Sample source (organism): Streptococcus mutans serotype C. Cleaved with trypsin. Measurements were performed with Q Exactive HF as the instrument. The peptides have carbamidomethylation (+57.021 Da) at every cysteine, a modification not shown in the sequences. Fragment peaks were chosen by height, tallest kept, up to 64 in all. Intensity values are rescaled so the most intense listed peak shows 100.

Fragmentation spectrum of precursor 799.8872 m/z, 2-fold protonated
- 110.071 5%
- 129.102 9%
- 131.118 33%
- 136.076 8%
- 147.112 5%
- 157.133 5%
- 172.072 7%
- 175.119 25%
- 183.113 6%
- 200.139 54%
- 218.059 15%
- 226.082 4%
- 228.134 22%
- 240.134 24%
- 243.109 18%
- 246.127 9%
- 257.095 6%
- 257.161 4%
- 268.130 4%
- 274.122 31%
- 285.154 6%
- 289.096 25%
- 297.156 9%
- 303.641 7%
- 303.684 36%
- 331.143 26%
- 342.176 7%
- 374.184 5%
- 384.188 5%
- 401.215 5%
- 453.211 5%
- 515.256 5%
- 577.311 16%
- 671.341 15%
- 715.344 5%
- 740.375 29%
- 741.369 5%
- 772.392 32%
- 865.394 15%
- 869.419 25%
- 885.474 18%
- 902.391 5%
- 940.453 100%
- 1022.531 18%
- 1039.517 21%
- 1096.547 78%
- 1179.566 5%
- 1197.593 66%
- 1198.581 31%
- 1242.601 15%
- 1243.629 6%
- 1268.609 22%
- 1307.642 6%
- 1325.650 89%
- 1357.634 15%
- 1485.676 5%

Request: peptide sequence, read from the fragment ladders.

The precursor's neutral mass is 1597.760 Da, given m/z 799.8872 and charge 2+.

y ions, from the C-terminus, starting at water plus a proton (19.018):
y1 175.119: +156.101 = R
y ion 577.311: +402.192 = an unresolved gap
y ion 740.375: +163.064 = Y
y ion 869.419: +129.044 = E
y ion 940.453: +71.034 = A
y ion 1039.517: +99.064 = V
y ion 1096.547: +57.030 = G
y ion 1197.593: +101.046 = T
y ion 1325.650: +128.057 = a gap that fits Q, or A + G (order open)
y ion 1485.676: +160.026 = C(+57.02)
From the last y ion to the intact peptide (MH+): 113.09 = L/I

b ladder as read from the N-terminus, with a proton (1.007) as the base:
b2 274.122: +273.115 = a gap that fits C(+57.02) + L/I, or S + W (order open)
b3 331.143: +57.021 = G

Across the two ladders, b 331.143 to the complement of y 1197.593: 71.04 = A

Result: LCGATGVAEY{402.192}R, incomplete where a mass is shown. Leu and Ile weigh the same, so both are written L.

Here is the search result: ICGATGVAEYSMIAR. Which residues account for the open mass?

- SMIA: calculated 402.194, observed 402.192
Total: 1597.759 Da calculated, 1597.760 Da from the precursor.

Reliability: confident
Fragment matches:
175.119: y1
577.311: y5
740.375: y6
869.419: y7
940.453: y8
1039.517: y9
1096.547: y10
1197.593: y11
1325.650: y13
1485.676: y14
274.122: b2
331.143: b3
1307.642: y13-H2O
246.127: a2
218.059: int(CG)
228.134: int(GVA)
289.096: int(CGA)
136.076: Y immonium